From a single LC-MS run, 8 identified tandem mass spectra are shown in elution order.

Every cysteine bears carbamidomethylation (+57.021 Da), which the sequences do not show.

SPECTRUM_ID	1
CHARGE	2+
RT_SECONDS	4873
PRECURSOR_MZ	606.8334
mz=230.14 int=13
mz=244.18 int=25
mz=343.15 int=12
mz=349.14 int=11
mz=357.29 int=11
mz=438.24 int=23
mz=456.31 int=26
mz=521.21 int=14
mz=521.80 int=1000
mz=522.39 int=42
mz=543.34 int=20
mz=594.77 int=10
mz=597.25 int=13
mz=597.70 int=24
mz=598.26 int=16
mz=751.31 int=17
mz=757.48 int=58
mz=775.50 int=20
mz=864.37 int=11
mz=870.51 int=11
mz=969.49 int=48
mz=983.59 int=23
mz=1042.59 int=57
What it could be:
1. AVPGLTMGEIPK	90%
Calculated monoisotopic mass: 1211.6584 Da; Bonds covered: 5 of 11; Organism: Prymnesium parvum
Assigned peaks: 244.18 is y(2), 357.29 is y(3), 543.34 is y(5), 775.50 is y(7), 1042.59 is y(10), 521.80 is y(10)++, 438.24 is b(5), 969.49 is b(10), 757.48 is y(7)-H2O, 870.51 is y(8)-H2O

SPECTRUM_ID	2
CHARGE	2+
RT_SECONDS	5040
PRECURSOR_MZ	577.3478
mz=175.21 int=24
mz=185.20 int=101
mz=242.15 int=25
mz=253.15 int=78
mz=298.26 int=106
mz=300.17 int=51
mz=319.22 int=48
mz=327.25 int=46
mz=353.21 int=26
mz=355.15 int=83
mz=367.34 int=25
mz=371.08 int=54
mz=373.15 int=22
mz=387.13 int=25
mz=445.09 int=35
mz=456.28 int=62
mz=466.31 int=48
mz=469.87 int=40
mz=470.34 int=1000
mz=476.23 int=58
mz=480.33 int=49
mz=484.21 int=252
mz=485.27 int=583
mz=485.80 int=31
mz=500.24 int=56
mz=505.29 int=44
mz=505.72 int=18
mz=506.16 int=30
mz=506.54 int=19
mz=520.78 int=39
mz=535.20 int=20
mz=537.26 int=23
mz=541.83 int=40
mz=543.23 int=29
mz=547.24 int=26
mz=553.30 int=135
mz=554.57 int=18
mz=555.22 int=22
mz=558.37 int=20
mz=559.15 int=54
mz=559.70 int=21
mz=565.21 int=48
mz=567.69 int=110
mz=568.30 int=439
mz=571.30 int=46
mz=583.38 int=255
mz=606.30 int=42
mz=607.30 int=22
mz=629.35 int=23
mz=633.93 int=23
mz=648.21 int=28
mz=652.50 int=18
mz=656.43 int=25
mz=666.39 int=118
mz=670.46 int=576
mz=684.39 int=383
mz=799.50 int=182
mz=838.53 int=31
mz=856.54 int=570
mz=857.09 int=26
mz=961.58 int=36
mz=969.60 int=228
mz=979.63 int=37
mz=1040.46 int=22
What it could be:
1. LALGESLPVVR	99%
Calculated monoisotopic mass: 1152.6867 Da; Bonds covered: 8 of 10; Organism: Prymnesium parvum
Assigned peaks: 175.21 is y(1), 373.15 is y(3), 470.34 is y(4), 583.38 is y(5), 670.46 is y(6), 799.50 is y(7), 856.54 is y(8), 969.60 is y(9), 485.27 is y(9)++, 185.20 is b(2), 298.26 is b(3), 355.15 is b(4), 484.21 is b(5), 571.30 is b(6), 684.39 is b(7), 979.63 is b(10), 652.50 is y(6)-H2O, 838.53 is y(8)-H2O, 466.31 is b(5)-H2O, 553.30 is b(6)-H2O, 666.39 is b(7)-H2O, 961.58 is b(10)-H2O, 327.25 is a(4), 456.28 is a(5), 656.43 is a(7), 568.30 is parent-H2O++

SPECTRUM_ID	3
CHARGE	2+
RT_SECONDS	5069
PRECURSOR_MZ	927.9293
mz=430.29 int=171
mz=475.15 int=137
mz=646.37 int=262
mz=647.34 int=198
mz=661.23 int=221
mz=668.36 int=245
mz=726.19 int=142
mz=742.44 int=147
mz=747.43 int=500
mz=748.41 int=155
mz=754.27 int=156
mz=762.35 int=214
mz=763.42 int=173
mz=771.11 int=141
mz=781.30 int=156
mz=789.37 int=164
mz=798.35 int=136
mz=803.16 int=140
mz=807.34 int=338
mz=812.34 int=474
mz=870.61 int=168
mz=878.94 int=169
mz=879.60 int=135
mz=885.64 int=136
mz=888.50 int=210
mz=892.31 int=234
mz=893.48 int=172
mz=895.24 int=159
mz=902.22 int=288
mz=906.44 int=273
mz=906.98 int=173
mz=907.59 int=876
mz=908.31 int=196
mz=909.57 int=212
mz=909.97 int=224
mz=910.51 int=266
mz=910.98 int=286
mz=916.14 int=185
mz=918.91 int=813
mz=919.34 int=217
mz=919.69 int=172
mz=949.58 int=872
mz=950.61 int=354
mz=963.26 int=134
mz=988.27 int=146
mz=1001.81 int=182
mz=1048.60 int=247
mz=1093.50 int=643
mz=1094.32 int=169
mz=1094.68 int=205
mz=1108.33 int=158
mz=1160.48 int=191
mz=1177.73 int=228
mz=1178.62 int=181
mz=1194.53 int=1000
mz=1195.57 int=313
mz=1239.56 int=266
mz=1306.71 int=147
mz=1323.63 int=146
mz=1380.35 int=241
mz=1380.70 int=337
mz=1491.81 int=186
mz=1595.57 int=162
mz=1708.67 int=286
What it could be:
1. STSASDEEVGDEAFVALK	90%
Calculated monoisotopic mass: 1853.8531 Da; Bonds covered: 7 of 17; Organism: Prymnesium parvum
Assigned peaks: 430.29 is y(4), 949.58 is y(9), 1048.60 is y(10), 1177.73 is y(11), 1306.71 is y(12), 807.34 is b(8), 906.44 is b(9), 1595.57 is b(16), 1708.67 is b(17), 789.37 is b(8)-H2O, 918.91 is parent-H2O++, 950.61 is y(9) M+1, 1178.62 is y(11) M+1

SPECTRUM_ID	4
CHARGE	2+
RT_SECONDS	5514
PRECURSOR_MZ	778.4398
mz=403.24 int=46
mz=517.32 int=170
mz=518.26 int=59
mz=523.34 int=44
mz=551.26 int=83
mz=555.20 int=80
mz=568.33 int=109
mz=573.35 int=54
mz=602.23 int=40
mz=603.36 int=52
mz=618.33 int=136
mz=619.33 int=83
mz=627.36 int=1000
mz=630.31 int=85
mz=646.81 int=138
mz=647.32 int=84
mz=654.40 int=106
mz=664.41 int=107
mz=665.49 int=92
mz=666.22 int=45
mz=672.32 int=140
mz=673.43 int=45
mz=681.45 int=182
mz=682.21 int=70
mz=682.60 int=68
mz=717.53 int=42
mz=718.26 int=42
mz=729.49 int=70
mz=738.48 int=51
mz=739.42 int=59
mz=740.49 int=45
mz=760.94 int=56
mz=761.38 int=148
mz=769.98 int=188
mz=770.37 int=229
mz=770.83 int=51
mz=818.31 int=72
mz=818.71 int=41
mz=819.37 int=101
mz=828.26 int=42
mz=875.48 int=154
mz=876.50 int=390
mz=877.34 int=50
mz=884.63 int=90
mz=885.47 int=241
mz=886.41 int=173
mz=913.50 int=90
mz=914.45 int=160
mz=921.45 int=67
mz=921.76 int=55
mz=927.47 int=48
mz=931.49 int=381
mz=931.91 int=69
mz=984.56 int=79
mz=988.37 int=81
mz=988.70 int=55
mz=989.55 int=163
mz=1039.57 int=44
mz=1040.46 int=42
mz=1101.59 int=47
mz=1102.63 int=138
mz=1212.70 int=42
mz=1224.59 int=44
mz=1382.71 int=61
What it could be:
1. AVNGLLIGTVTDGAVR	90%
Calculated monoisotopic mass: 1554.8730 Da; Bonds covered: 7 of 15; Organism: Prymnesium parvum
Assigned peaks: 517.32 is y(5), 618.33 is y(6), 717.53 is y(7), 875.48 is y(9), 988.70 is y(10), 1101.59 is y(11), 568.33 is b(6), 681.45 is b(7), 738.48 is b(8), 1039.57 is b(11), 627.36 is y(13)-H2O++, 664.41 is b(7)-NH3, 551.26 is b(6)-NH3 or y(11)++, 518.26 is y(5) M+1

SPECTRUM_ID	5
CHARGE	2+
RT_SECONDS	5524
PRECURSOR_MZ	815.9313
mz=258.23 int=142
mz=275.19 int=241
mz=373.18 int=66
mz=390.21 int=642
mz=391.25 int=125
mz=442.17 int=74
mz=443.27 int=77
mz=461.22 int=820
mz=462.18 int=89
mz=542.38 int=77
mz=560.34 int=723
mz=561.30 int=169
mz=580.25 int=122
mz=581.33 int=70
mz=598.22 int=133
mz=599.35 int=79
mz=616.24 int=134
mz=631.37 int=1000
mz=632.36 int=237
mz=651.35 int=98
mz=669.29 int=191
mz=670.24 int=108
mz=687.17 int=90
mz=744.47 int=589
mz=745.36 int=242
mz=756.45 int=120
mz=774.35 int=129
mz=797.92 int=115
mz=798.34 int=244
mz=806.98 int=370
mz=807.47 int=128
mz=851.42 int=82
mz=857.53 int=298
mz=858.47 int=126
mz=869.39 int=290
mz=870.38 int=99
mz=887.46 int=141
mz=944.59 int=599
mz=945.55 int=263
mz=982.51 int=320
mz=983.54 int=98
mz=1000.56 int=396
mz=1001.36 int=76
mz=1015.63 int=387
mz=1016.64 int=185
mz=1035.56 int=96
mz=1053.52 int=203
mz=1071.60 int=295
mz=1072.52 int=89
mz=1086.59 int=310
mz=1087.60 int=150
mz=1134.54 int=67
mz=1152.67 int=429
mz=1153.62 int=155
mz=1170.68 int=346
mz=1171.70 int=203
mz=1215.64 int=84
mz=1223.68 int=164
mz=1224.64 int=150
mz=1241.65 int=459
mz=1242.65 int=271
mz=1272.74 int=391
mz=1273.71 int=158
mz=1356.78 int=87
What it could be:
1. ATSVGEAASLLAVADQK	99%
Calculated monoisotopic mass: 1629.8574 Da; Bonds covered: 12 of 16; Organism: Prymnesium parvum
Assigned peaks: 275.19 is y(2), 390.21 is y(3), 461.22 is y(4), 560.34 is y(5), 631.37 is y(6), 744.47 is y(7), 857.53 is y(8), 944.59 is y(9), 1015.63 is y(10), 1086.59 is y(11), 1215.64 is y(12), 1272.74 is y(13), 616.24 is b(7), 774.35 is b(9), 887.46 is b(10), 1000.56 is b(11), 1071.60 is b(12), 1170.68 is b(13), 1241.65 is b(14), 1356.78 is b(15), 258.23 is y(2)-NH3, 373.18 is y(3)-NH3, 443.27 is y(4)-H2O, 542.38 is y(5)-H2O, 598.22 is b(7)-H2O, 669.29 is b(8)-H2O, 756.45 is b(9)-H2O, 869.39 is b(10)-H2O, 982.51 is b(11)-H2O, 1053.52 is b(12)-H2O, 1152.67 is b(13)-H2O, 1223.68 is b(14)-H2O, 806.98 is parent-H2O++, 391.25 is y(3) M+1, 462.18 is y(4) M+1, 561.30 is y(5) M+1, 632.36 is y(6) M+1, 670.24 is b(8)-H2O M+1, 745.36 is y(7) M+1, 858.47 is y(8) M+1, 870.38 is b(10)-H2O M+1, 945.55 is y(9) M+1, 983.54 is b(11)-H2O M+1, 1016.64 is y(10) M+1, 1072.52 is b(12) M+1, 1087.60 is y(11) M+1, 1153.62 is b(13)-H2O M+1, 1171.70 is b(13) M+1, 1224.64 is b(14)-H2O M+1, 1242.65 is b(14) M+1, 1273.71 is y(13) M+1

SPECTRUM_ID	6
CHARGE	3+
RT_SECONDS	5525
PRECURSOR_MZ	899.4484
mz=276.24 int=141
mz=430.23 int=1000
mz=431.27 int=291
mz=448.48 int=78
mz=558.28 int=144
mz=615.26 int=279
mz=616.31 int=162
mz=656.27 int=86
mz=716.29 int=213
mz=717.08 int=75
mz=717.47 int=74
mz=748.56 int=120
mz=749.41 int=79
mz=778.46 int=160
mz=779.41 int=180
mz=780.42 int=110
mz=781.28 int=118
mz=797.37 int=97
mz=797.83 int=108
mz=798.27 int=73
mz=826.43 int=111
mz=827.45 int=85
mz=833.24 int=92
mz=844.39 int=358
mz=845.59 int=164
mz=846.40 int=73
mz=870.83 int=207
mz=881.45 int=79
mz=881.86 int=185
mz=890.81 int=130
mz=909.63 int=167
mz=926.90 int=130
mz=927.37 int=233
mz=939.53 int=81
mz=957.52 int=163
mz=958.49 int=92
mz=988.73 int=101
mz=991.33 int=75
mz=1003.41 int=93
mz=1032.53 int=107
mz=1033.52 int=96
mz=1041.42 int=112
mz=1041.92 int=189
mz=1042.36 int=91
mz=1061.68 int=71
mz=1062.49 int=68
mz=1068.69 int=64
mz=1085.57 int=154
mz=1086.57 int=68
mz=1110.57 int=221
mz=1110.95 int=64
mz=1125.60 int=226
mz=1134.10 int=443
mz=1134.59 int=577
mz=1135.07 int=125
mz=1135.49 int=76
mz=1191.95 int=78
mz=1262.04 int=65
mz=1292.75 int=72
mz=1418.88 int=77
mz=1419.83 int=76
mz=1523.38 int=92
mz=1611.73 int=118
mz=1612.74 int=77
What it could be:
1. IFEALSQIEHCPSVQIQTGQPGTR	90%
Calculated monoisotopic mass: 2695.3388 Da; Bonds covered: 9 of 23; Organism: Prymnesium parvum
Assigned peaks: 276.24 is y(2), 430.23 is y(4), 558.28 is y(5), 615.26 is y(6), 716.29 is y(7), 844.39 is y(8), 957.52 is y(9), 1085.57 is y(10), 833.24 is y(15)++, 1611.73 is b(14), 870.83 is b(15)++, 927.37 is b(16)++, 991.33 is b(17)++, 1041.92 is b(18)++, 1134.10 is b(20)++, 826.43 is y(8)-H2O, 939.53 is y(9)-H2O, 797.37 is b(14)-H2O++, 1032.53 is b(18)-H2O++, 431.27 is y(4) M+1, 958.49 is y(9) M+1, 1086.57 is y(10) M+1, 1612.74 is b(14) M+1

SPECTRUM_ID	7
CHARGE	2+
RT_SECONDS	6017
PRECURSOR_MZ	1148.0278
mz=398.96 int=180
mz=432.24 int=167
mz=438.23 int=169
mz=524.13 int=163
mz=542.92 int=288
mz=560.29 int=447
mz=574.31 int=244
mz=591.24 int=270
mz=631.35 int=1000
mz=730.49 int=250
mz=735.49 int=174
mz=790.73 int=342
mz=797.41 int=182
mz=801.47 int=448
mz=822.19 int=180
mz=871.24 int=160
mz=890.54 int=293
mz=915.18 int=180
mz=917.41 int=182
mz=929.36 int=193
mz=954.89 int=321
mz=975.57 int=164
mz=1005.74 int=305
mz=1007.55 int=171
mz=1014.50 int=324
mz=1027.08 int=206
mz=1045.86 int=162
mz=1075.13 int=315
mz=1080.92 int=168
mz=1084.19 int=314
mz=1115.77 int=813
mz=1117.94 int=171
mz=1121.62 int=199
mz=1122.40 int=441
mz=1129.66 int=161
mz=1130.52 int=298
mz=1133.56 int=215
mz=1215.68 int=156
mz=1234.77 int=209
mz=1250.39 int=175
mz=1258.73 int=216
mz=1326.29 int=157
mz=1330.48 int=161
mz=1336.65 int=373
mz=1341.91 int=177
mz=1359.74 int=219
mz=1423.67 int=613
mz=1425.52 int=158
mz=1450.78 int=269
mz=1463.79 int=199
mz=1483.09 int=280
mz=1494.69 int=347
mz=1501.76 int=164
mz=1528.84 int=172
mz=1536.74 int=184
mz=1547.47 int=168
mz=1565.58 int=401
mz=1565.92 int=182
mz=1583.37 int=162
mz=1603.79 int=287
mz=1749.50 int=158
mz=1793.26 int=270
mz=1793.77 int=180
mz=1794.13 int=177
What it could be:
1. [Gln->pyro-Glu]-QAVYDAVAASTLHDNELGM[Oxidation]YK	99%
Calculated monoisotopic mass: 2294.0525 Da; Bonds covered: 10 of 20; Organism: Prymnesium parvum
Assigned peaks: 1122.40 is y(9), 1336.65 is y(11), 1423.67 is y(12), 1494.69 is y(13), 1565.58 is y(14), 1007.55 is y(18)++, 560.29 is b(5), 631.35 is b(6), 730.49 is b(7), 801.47 is b(8), 1425.52 is b(14), 1075.13 is b(20)++

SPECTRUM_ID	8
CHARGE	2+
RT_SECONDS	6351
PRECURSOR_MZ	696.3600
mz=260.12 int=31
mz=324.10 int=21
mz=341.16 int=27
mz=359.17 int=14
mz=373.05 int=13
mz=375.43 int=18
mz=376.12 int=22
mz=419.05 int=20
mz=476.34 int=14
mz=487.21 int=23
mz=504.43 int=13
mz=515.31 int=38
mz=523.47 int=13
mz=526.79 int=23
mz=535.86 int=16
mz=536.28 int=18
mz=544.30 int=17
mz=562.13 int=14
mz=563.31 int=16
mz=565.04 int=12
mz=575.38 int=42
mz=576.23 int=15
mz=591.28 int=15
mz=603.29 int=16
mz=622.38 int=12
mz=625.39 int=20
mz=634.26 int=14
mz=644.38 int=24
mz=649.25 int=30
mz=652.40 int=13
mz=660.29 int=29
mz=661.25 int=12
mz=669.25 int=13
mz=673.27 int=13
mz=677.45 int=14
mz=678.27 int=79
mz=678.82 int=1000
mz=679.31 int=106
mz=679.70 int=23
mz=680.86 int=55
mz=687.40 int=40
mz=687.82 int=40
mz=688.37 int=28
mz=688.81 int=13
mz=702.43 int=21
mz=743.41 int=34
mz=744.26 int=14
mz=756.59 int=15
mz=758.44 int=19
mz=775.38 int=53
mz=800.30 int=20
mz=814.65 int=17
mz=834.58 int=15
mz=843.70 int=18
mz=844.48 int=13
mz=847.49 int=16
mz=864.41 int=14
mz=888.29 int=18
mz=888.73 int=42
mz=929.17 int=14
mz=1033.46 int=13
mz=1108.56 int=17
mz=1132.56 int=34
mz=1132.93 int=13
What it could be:
1. WPGYLSIAEDIK	90%
Calculated monoisotopic mass: 1390.7133 Da; Bonds covered: 4 of 11; Organism: Prymnesium parvum
Assigned peaks: 260.12 is y(2), 575.38 is y(5), 775.38 is y(7), 341.16 is b(3), 1132.56 is b(10), 576.23 is y(5) M+1

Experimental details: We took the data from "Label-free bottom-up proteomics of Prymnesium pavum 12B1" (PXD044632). The sample comes from Prymnesium parvum. Conditions of this sample: strain: 12B1; material: lyophilized cell pellet; extract: tryptic peptides (urea/SDS lysate). Cleaved with trypsin. MS/MS on Orbitrap Fusion, fragmentation by CID. Low-resolution MS/MS; allow 0.5 m/z on fragment masses.